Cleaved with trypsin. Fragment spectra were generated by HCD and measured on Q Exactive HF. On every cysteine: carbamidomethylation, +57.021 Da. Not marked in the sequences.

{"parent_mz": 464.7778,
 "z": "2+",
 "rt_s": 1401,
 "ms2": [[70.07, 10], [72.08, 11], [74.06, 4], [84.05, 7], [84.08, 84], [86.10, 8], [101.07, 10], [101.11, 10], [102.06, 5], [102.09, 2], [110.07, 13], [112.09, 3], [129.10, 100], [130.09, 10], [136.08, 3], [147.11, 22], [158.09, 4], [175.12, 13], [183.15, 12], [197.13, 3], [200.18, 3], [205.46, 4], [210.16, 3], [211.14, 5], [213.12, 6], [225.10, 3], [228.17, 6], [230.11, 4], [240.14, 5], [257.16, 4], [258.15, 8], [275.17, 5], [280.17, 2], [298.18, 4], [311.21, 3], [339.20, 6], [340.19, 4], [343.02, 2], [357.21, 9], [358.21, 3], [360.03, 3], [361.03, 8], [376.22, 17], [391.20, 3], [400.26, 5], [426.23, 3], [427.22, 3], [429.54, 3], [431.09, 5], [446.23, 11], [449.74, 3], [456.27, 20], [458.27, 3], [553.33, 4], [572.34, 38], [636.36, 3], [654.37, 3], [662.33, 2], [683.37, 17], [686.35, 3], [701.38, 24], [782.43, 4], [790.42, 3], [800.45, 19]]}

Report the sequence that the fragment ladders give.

In neutral form, the 2+ precursor at m/z 464.7778 has a mass of 927.541 Da.

Here is the y series, read from the C-terminus and starting from water plus a proton (19.018):
y1 147.11: +128.09 = K
y2 275.17: +128.06 = Q
y3 376.22: +101.05 = T
y5 572.34: +196.12 = tentatively P + V, order unknown
y6 701.38: +129.04 = E
y7 800.45: +99.07 = V
What remains between the final y ion and the whole peptide (MH+)? 128.10 = K

b series read N-terminus first; origin at a proton (1.007):
b2 228.17: +227.16 = tentatively K + V, order unknown
b3 357.21: +129.04 = E
b5 553.33: +196.12 = tentatively P + V, order unknown
b6 654.37: +101.04 = T
b7 782.43: +128.06 = Q
Remainder from the last b ion to MH+ minus water: 128.11 = K

Partial sequence: KVE<gap 196.12>TQK.

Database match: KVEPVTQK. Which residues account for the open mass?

196.12 = PV (calculated 196.121)
Calculated mass 927.539 Da; observed 927.541 Da.

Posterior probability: 0.99
Peak assignments:
y1-H2O 129.10
K-NH3 immonium 84.08
y5 572.34
y6 701.38
y1 147.11
p-NH3^2 456.27
y7 800.45
y6-H2O 683.37
y3 376.22
V immonium 72.08
a1 101.11
y1-NH3 130.09
P immonium 70.07
Q immonium 101.07
b3 357.21
y2-NH3 258.15
E-H2O immonium 84.05
b2 228.17
b3-H2O 339.20
y2 275.17
b2-NH3 211.14
E immonium 102.06
int. TQ 230.11
int. PVT 298.18
T immonium 74.06
b7 782.43
b5 553.33
b3-NH3 340.19
y2-H2O 257.16
int. PVTQ 426.23
y4-NH3 458.27
b6-H2O 636.36
b6 654.37
int. PV 197.13
b2-H2O 210.16
y3-H2O 358.21
int. EPVT 427.22
a2 200.18
int. PVT-H2O 280.17